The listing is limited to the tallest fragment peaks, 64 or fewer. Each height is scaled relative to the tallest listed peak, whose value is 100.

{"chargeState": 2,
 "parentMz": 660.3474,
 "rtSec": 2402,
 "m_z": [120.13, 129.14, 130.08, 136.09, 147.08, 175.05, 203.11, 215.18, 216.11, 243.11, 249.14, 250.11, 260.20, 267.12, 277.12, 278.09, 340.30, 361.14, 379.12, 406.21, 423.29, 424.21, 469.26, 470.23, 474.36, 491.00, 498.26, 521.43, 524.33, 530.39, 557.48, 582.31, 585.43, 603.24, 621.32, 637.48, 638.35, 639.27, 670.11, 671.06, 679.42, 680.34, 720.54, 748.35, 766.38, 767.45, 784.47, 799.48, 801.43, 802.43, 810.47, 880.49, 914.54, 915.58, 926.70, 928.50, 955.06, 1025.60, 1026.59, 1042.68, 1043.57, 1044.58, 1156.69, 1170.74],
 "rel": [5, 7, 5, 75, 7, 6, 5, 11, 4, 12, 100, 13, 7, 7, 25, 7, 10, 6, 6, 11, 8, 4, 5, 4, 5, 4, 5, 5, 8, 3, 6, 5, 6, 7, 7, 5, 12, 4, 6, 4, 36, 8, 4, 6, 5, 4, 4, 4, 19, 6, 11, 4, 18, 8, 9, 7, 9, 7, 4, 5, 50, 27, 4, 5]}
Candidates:
#1 YIELYNTYIK (firm)
Mass error: -0.5 ppm
Bond coverage: 8 of 9
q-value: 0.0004
From protein: HD domain-containing protein (Ccel_1808, B8I315)
Location: 7-16
Species: Ruminiclostridium cellulolyticum
Measured neutral mass: 1318.680 Da
Order taken from the database: Y1-I2
Annotated peaks: {"249.14": "a2", "1043.57": "y8", "1044.58": "y8 M+1", "277.12": "b2", "801.43": "y6", "914.54": "y7", "638.35": "y5", "243.11": "y2-NH3", "406.21": "b3", "423.29": "y3", "524.33": "y4", "915.58": "y7 M+1", "129.14": "y1-H2O", "147.08": "y1", "1025.60": "y8-H2O", "621.32": "y5-NH3", "260.20": "y2", "802.43": "y6 M+1", "639.27": "y5 M+1", "880.49": "b7-NH3", "784.47": "y6-NH3"}

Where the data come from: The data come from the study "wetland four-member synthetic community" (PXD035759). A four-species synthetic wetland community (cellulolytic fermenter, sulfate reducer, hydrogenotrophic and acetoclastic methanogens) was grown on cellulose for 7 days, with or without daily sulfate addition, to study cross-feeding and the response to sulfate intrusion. Conditions of this sample: organism: Ruminiclostridium cellulolyticum + Desulfovibrio vulgaris + Methanospirillum hungatei + Methanosaeta concilii; strain: H10 + Hildenborough + JF-1 + GP6; material: cells (quad-culture cell pellet); medium: modified VM medium with 10 g/L cellulose. The proteins had been digested by trypsin. For these measurements the instrument was LTQ Orbitrap Elite and fragmentation was done by HCD. Fragment masses are of low resolution, good to about 0.5 m/z.